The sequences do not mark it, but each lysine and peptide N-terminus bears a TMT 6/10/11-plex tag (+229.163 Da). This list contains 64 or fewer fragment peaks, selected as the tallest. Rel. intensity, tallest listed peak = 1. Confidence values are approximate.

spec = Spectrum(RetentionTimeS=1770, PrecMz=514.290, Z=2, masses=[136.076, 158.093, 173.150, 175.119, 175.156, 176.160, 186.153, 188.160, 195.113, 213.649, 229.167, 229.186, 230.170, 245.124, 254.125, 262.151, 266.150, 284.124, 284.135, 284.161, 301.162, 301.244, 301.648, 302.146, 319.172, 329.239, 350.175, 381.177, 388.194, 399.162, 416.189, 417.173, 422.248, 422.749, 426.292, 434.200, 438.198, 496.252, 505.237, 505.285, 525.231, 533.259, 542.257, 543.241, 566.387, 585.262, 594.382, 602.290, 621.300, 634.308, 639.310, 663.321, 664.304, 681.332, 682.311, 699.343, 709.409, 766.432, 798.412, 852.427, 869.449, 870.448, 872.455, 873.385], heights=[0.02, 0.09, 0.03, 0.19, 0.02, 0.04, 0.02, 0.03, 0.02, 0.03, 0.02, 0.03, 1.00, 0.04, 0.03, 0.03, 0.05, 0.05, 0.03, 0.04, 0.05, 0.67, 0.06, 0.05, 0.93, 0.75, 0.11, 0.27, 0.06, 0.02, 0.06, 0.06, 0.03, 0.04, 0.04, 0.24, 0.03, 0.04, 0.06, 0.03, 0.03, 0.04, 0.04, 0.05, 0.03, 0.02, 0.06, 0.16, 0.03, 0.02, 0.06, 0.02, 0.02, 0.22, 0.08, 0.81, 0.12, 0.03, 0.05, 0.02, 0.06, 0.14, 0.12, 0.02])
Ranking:
1. VPPADGSR (99%)
PTMs: only the fixed ones | Molecular formula: C41[13C]4H75N12[15N]O14 | Calculated monoisotopic mass: 1026.5661 Da | Matched intensity: 84% | Bonds covered: 7 of 7 | Source protein: Dihydrolipoyllysine-residue succinyltransferase component of 2-oxoglutarate dehydrogenase complex, mitochondrial (Dlst, Q9VGQ1) | Residues: 224-231 | Order not shown by the fragments: none
Ion assignments:
  158.093 y1-NH3
  175.119 y1
  195.113 internal PP
  230.170 cleaved tag
  245.124 y2-NH3
  262.151 y2
  266.150 internal PPA
  284.124 internal PAD
  301.162 y3-H2O
  301.244 a1
  301.648 y6 2+
  302.146 y3-NH3
  319.172 y3
  329.239 b1
  350.175 y7 2+
  381.177 internal PPAD
  416.189 y4-H2O
  417.173 y4-NH3
  426.292 b2
  434.200 y4
  438.198 internal PPADG
  505.237 y5
  505.285 precursor-H2O 2+
  525.231 internal PPADGS
  566.387 a4
  585.262 y6-NH3
  594.382 b4
  602.290 y6
  681.332 y7-H2O
  682.311 y7-NH3
  699.343 y7
  709.409 b5
  766.432 b6

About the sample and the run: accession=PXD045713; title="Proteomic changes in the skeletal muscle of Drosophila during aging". Sample from Drosophila melanogaster. Conditions of this sample: run type: fraction series; strain: w1118; material: thorax (skeletal muscle), male; mixed conditions: age 1 week and 8 weeks; fraction: 12. Proteolysis: trypsin. Acquisition details: instrument Orbitrap Fusion, fragmentation HCD.